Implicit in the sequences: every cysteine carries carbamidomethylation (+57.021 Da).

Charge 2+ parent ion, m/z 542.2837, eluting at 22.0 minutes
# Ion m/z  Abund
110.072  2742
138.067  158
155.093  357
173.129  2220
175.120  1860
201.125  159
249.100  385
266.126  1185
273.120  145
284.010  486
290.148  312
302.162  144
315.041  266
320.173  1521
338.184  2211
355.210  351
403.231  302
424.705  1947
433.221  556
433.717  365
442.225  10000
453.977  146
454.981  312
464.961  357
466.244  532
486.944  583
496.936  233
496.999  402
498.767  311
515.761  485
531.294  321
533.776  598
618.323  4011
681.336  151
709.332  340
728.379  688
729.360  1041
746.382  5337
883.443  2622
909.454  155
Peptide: SIHQSQLDR
Match probability: 99%
PTMs: none
Chemical formula: C44H74N16O16
Bonds covered: 8 of 8
From protein: TNF receptor-associated factor 1 (TRAF1, Q13077)
Organism: Homo sapiens
Peak assignments:
175.120	y1
290.148	y2
403.231	y3
531.294	y4
618.323	y5
746.382	y6
883.443	y7
442.225	y7 2+
498.767	y8 2+
201.125	b2
338.184	b3
466.244	b4
681.336	b6
909.454	b8
273.120	y2-NH3
728.379	y6-H2O
729.360	y6-NH3
433.221	y7-H2O 2+
320.173	b3-H2O
173.129	a2
533.776	prec-NH3 2+
266.126	int(HQ)
110.072	immonium H

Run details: Taxon: Homo sapiens. Fragmented by HCD.